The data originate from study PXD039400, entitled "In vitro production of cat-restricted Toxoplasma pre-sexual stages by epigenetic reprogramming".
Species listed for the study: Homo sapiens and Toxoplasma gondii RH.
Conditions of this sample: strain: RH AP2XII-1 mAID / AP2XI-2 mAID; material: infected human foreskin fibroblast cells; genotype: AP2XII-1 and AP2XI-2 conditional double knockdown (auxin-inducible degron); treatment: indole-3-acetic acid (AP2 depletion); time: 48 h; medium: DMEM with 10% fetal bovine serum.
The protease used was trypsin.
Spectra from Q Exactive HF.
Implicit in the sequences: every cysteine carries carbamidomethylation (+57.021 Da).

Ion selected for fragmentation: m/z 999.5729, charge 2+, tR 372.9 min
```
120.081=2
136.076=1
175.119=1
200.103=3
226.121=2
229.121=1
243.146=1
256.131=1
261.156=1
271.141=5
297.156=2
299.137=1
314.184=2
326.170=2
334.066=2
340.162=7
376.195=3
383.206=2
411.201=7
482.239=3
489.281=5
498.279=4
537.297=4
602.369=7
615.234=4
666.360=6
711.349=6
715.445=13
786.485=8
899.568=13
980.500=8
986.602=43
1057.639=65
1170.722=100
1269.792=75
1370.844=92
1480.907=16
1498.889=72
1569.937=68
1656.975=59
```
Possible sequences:
1. AAGAASAQTVLASLALLLNSR (almost certain, 99%)
Mods: none
Precursor mass error: +2.2 ppm
Share of listed intensity explained: 90%
Neutral mass: 1997.131 Da
Labelled peaks: 1170.722 y11; 1370.844 y13; 1269.792 y12; 1498.889 y14; 1569.937 y15; 1057.639 y10; 1656.975 y16; 986.602 y9; 715.445 y6; 899.568 y8; 786.485 y7; 411.201 b6-H2O; 602.369 y5; 711.349 b9-H2O; 489.281 y4; 271.141 b4; 200.103 b3; 376.195 y3; 482.239 b7-H2O; 243.146 a4; 175.119 y1